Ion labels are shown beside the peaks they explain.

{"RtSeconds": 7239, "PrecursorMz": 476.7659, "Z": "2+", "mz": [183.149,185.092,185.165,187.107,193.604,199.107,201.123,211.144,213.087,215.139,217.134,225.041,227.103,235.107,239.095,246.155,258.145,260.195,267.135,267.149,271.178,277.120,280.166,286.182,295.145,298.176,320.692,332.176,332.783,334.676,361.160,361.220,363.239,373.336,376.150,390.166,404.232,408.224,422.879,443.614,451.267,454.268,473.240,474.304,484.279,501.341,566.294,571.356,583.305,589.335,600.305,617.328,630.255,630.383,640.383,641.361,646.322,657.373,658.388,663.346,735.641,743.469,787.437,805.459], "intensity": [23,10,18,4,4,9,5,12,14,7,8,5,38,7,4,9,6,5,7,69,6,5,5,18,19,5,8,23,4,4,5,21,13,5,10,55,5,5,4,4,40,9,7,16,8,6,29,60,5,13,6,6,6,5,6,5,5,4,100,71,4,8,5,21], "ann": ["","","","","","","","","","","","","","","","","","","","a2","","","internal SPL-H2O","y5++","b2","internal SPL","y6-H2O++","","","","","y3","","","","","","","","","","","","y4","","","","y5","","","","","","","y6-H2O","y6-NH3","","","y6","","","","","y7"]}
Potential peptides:
* FFSPLSVR [99%]
Theoretical neutral mass: 951.5178 Da | Mass error: -0.6 ppm | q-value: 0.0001 | Protein match: Histidinol dehydrogenase (hisD, Q8KEY6) | Neutral mass: 951.517 Da | Stretches of unproven order: S6-R8
Another precursor seems to contribute: KVPEYFPDYLR, charge 3, m/z 476.25; its peaks: y3 451.267; b4 454.268; y4 566.294; b5 617.328; y5 663.346

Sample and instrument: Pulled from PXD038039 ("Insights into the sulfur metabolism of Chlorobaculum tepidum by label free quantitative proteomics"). The sample was obtained from Chlorobaculum tepidum TLS. Label-free proteomics of the green sulfur bacterium Chlorobaculum tepidum at different metabolic states: sulfur production (10 h), start (20 h) and end (40 h) of sulfur consumption after incubation. Whole cell lysates and purified extracellular sulfur globules were analysed. Enzymatic digestion was performed using trypsin. Fragmentation was carried out by HCD.